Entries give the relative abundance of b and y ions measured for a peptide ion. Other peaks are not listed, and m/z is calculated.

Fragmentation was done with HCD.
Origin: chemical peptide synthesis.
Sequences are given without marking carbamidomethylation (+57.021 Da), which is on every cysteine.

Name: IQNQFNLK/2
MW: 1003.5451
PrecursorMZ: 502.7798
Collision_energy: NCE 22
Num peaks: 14
147.113 6 y1
242.150 67 b2
260.197 5 y2
356.193 5 b3
374.240 6 y3
446.238 35 y7²⁺
484.251 4 b4
521.308 11 y4
631.320 2 b5
649.367 7 y5
745.363 2 b6
763.410 100 y6
858.447 2 b7
891.468 12 y7

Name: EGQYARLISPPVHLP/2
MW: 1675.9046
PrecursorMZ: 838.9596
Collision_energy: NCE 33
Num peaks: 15
116.071 11 y1
229.155 9 y2
315.130 4 b3
366.214 11 y3
558.296 18 b10²⁺
606.822 16 b11²⁺
656.356 6 b12²⁺
659.388 8 y6
724.886 90 b13²⁺
781.428 19 b14²⁺
818.416 5 b7
931.500 13 b8
1018.532 36 b9
1311.706 100 b12
1448.765 4 b13

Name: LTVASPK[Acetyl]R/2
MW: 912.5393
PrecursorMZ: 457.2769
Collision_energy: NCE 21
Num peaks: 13
175.119 3 y1
215.139 59 b2
265.158 3 y4²⁺
314.207 8 b3
350.211 28 y6²⁺
385.245 14 b4
400.735 8 y7²⁺
442.277 27 y3
472.277 4 b5
529.309 62 y4
600.346 100 y5
699.415 100 y6
800.462 21 y7

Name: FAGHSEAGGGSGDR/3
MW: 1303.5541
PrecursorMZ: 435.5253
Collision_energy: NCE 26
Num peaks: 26
175.119 29 y1
217.603 24 y4²⁺
219.113 7 b2
246.114 10 y5²⁺
274.625 9 y6²⁺
290.146 5 y2
303.136 10 y7²⁺
315.138 26 b6²⁺
347.167 77 y3
350.656 5 b7²⁺
379.167 9 b8²⁺
434.199 71 y4
491.221 77 y5
500.225 6 b5
515.221 19 y11²⁺
543.732 36 y12²⁺
548.242 70 y6
579.250 90 y13²⁺
605.264 100 y7
629.268 26 b6
676.301 29 y8
700.305 31 b7
757.326 9 b8
805.344 10 y9
814.348 7 b9
892.375 37 y10

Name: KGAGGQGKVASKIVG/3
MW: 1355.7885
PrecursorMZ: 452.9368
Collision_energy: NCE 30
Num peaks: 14
175.108 67 y2
186.124 22 b2
392.227 22 b9²⁺
471.262 19 b11²⁺
503.319 22 y5
535.309 100 b12²⁺
556.284 28 b7
574.356 42 y6
586.343 11 y13²⁺
591.851 72 b13²⁺
614.854 53 y14²⁺
673.424 11 y7
684.379 22 b8
941.516 17 b11

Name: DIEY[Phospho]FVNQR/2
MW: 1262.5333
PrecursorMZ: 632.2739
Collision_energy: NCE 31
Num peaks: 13
175.119 20 y1
229.118 59 b2
303.178 24 y2
358.161 24 b3
417.220 92 y3
516.289 47 y4
518.218 11 y7²⁺
574.760 3 y8²⁺
601.191 24 b4
663.357 91 y5
748.259 4 b5
906.387 100 y6
1035.430 83 y7

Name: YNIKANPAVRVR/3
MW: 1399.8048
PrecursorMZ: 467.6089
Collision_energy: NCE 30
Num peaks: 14
175.119 8 y1
278.114 41 b2
349.227 6 y6²⁺
391.198 3 b3
406.248 8 y7²⁺
441.767 53 y8²⁺
505.815 100 y9²⁺
529.357 2 y4
562.357 73 y10²⁺
619.378 23 y11²⁺
697.447 3 y6
704.373 2 b6
811.490 1 y7
882.527 2 y8

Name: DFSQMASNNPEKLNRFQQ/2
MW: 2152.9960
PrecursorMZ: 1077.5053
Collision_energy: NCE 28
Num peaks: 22
147.076 31 y1
263.103 36 b2
478.193 41 b4
578.305 19 y4
609.234 41 b5
680.271 15 b6
692.347 51 y5
737.873 22 y12²⁺
773.392 24 y13²⁺
805.432 48 y6
838.912 24 y14²⁺
866.907 19 b15²⁺
902.942 27 y15²⁺
933.526 23 y7
940.441 19 b16²⁺
946.458 73 y16²⁺
995.389 22 b9
1004.471 64 b17²⁺
1019.992 79 y17²⁺
1159.622 100 y9
1273.665 20 y10
1545.777 19 y13

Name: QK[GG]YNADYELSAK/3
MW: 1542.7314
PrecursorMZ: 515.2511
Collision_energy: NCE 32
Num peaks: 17
147.113 28 y1
218.150 31 y2
305.182 73 y3
355.690 8 y6²⁺
360.177 3 b5²⁺
371.204 9 b2
417.691 3 b6²⁺
418.266 94 y4
534.267 10 b3
547.309 85 y5
648.310 7 b4
710.372 100 y6
719.347 7 b5
825.399 55 y7
834.374 12 b6
896.436 12 y8
1010.479 3 y9

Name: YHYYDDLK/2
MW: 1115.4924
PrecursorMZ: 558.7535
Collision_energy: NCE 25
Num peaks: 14
147.113 17 y1
260.197 77 y2
301.130 100 b2
375.224 8 y3
464.193 20 b3
477.222 66 y7²⁺
490.251 3 y4
627.256 3 b4
653.314 15 y5
742.283 5 b5
816.377 85 y6
857.310 41 b6
953.436 3 y7
970.394 7 b7

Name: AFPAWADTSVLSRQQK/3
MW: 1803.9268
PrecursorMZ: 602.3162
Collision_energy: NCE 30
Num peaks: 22
147.113 7 y1
219.113 14 b2
275.171 1 y2
316.166 1 b3
429.761 1 y7²⁺
473.277 1 y8²⁺
523.801 9 y9²⁺
559.331 3 y4
573.282 1 b5
581.315 14 y10²⁺
616.833 33 y11²⁺
646.363 9 y5
701.859 3 b13²⁺
709.873 100 y12²⁺
745.392 60 y13²⁺
759.447 14 y6
793.918 91 y14²⁺
858.516 5 y7
945.548 5 y8
1046.595 7 y9
1161.622 7 y10
1232.659 6 y11

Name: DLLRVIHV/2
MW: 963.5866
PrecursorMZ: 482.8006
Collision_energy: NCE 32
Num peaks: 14
118.086 5 y1
229.118 6 b2
249.655 1 b4²⁺
255.145 34 y2
299.190 2 b5²⁺
368.229 3 y3
424.261 24 b7²⁺
425.287 8 y7²⁺
498.303 13 b4
597.372 29 b5
623.399 5 y5
710.456 100 b6
736.483 10 y6
847.515 12 b7